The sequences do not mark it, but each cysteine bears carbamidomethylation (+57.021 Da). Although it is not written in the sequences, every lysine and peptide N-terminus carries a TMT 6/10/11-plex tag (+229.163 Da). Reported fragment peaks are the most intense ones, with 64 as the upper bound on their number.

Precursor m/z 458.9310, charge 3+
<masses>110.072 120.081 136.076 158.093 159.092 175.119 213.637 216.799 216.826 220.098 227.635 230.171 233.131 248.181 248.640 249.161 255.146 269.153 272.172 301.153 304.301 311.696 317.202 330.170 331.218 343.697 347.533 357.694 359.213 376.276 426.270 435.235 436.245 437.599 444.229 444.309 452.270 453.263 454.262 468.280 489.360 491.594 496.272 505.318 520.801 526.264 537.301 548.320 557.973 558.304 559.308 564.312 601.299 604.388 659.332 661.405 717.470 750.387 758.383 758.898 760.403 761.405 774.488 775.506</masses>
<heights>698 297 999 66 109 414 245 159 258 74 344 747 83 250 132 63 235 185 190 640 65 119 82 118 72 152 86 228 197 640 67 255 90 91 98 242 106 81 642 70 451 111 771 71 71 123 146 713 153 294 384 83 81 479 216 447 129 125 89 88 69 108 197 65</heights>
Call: SHM[Oxidation]LLLYPR, 99%
PTMs: oxidation on M3
Theoretical neutral mass: 1373.7692 Da
Mass error: +1.4 ppm
Share of listed intensity explained: 48%
Backbone bonds with an ion: 8 of 8
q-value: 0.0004
Protein match: WD repeat domain 11 (Wdr11, A0A8I6ACB1)
Protein's organism: Rattus norvegicus
Ion assignments: {"immonium Y": 136.076, "intact tag": 230.171, "y4": 548.320, "immonium H": 110.072, "b2": 454.262, "b3++": 301.153, "y5": 661.405, "y1": 175.119, "b2++": 227.635, "y3": 435.235, "y2-NH3": 255.146, "b4++": 357.694, "y6": 774.488, "y2": 272.172, "b3-CH4SO": 537.301, "prec-CH4SO+++": 437.599, "b1": 317.202, "b3": 601.299, "a2": 426.270, "y1-NH3": 158.093}

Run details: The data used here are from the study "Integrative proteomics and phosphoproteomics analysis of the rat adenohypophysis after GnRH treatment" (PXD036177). The material is from Rattus norvegicus. Recorded for this sample: material: adenohypophysis; multiplexed conditions: negative control and GnRH (gonadorelin) treated. Protease for the digest: trypsin. Recorded with HCD fragmentation (instrument: Q Exactive HF).